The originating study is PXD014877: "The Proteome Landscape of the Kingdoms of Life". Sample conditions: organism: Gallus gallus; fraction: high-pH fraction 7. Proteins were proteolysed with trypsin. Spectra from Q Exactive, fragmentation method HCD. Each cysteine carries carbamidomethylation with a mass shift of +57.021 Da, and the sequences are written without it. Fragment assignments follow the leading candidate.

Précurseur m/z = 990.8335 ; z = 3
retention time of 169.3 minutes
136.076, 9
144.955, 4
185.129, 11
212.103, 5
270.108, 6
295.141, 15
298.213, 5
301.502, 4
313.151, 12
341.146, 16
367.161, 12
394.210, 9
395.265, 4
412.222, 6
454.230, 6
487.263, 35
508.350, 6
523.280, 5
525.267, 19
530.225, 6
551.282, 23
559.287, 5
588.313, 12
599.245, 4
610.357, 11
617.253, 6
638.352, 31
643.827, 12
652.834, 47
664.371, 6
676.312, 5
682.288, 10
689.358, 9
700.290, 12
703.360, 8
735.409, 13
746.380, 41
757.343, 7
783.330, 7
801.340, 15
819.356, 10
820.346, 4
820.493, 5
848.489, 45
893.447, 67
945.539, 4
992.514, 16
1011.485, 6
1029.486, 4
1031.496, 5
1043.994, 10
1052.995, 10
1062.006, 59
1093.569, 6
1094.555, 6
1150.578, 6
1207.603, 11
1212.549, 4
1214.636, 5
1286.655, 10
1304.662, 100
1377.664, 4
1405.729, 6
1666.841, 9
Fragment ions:
mz,ion
487.263,y5
588.313,y6
689.358,y7
746.380,y8
893.447,y9
992.514,y10
1093.569,y11
1150.578,y12
1207.603,y13
1304.662,y14
652.834,y14++
703.360,y15++
1062.006,y22++
185.129,b2
298.213,b3
395.265,b4
638.352,b7
735.409,b8
848.489,b9
945.539,b10
1214.636,b13
1666.841,b17
1286.655,y14-H2O
643.827,y14-H2O++
1052.995,y22-H2O++
610.357,a7
820.493,a9
212.103,int. PGG
270.108,int. PDG
313.151,int. TPGG
341.146,int. PDGA
367.161,int. PPGD
412.222,int. PGGTV
530.225,int. PPGDY
551.282,int. PDGAPL
559.287,int. PGGTVF
617.253,int. PPGDYS
136.076,Imm-Y
Sequences that fit: {"LALPDGAPLPPGDYSTTPGGTVFGTTPGGTR": "99%"}
Mods: none
Error: +0.5 ppm
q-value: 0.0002
Source protein: Eukaryotic translation initiation factor 4E binding protein 1 (EIF4EBP1, A0A8V0ZBV4)
Species: Gallus gallus